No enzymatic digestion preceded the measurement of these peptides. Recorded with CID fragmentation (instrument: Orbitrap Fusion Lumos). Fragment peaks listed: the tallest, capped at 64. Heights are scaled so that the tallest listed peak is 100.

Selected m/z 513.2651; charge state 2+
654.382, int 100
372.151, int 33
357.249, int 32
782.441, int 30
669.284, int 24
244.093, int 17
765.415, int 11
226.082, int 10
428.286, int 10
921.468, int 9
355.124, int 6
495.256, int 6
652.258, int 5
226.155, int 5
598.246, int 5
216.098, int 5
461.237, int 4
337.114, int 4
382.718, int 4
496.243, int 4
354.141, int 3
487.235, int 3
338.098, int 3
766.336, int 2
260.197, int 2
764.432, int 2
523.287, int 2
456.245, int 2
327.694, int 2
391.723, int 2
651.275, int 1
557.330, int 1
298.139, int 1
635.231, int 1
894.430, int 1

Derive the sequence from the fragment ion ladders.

With a charge of 2+, the precursor at m/z 513.2651 amounts to 1024.516 Da as a neutral molecule.

For the y series, read from the C-terminus and start from water plus a proton (19.018):
y2 260.197: +241.179 = perhaps K + L/I (order unknown)
y3 357.249: +97.052 = P
y4 428.286: +71.037 = A
y5 557.330: +129.044 = E
y6 654.382: +97.052 = P
y7 782.441: +128.059 = Q
From the final y ion to the full peptide (MH+): 243.08 = perhaps D + Q, or E + N, or G + W (order unknown)

b ladder as read from the N-terminus, with a proton (1.007) as the base:
b2 244.093: +243.086 = perhaps D + Q, or E + N, or G + W (order unknown)
b3 372.151: +128.058 = Q
b5 598.246: +226.095 = perhaps E + P (order unknown)
b6 669.284: +71.038 = A
b7 766.336: +97.052 = P
b8 894.430: +128.094 = K
Gap from the last b ion to MH+ - H2O: 113.08 = L/I

Partial sequence: [gap 243.086]QPEAPKL. Any L could be I.

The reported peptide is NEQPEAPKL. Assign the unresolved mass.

243.086 = NE (calculated 243.086)
Its calculated mass is 1024.519 Da, and the precursor gives 1024.516.

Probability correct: 99%
Labelled peaks:
ion	m/z
a2+	216.098
b2-H2O+	226.082
internal PK	226.155
b2+	244.093
y2+	260.197
internal PEA	298.139
y6++	327.694
b3-H2O+	354.141
b3-NH3+	355.124
y3+	357.249
b3+	372.151
y7-H2O++	382.718
y7++	391.723
y4+	428.286
y8++	456.245
internal PEAPK	523.287
y5+	557.330
b5+	598.246
b6-H2O+	651.275
b6-NH3+	652.258
y6+	654.382
b6+	669.284
y7-H2O+	764.432
y7-NH3+	765.415
b7+	766.336
y7+	782.441
b8+	894.430